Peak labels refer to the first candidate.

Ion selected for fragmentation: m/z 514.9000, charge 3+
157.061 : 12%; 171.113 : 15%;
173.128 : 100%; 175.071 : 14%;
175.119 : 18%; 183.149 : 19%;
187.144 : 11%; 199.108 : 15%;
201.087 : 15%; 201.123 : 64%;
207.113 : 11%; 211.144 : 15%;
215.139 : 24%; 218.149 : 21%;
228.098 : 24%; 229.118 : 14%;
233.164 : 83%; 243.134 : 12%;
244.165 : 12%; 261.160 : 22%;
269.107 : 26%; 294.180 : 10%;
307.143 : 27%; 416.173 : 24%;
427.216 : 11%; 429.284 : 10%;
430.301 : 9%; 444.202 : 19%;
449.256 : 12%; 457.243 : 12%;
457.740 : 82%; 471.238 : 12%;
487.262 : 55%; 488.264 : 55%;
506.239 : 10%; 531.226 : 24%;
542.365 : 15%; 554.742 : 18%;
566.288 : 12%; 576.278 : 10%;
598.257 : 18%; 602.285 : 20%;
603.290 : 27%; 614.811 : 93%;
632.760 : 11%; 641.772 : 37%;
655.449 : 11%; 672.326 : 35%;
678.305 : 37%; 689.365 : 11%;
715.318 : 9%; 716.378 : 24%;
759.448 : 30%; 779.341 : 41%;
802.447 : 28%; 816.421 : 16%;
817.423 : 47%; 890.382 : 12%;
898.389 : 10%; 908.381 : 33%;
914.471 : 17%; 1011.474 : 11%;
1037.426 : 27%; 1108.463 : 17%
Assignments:
mz,ion
307.143,y2
444.202,y3
531.226,y4
678.305,y5
779.341,y6
908.381,y7
1037.426,y8
1108.463,y9
554.742,y9(2+)
598.257,y10(2+)
641.772,y11(2+)
715.318,y12(2+)
261.160,b2
890.382,y7-H2O
632.760,y11-H2O(2+)
233.164,a2
First choice: LFSSAEETFSHC[Carbamidomethyl]K 0.99
Monoisotopic mass: 1541.6820 Da
Bond coverage: 11 of 12
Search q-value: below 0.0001
Precursor neutral mass: 1541.678 Da
Stretches of unproven order: C12-K13
Likely co-fragmented peptide: ELMLLGKPK (2+), giving b2 243.134, y2 244.165, y4 429.284, b4 487.262, y5 542.365, y6 655.449

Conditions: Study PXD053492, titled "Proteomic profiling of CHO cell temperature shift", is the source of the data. Source species: Cricetulus griseus. Proteins were subjected to digestion with trypsin. Fragmentation by HCD; spectra measured on Orbitrap Eclipse.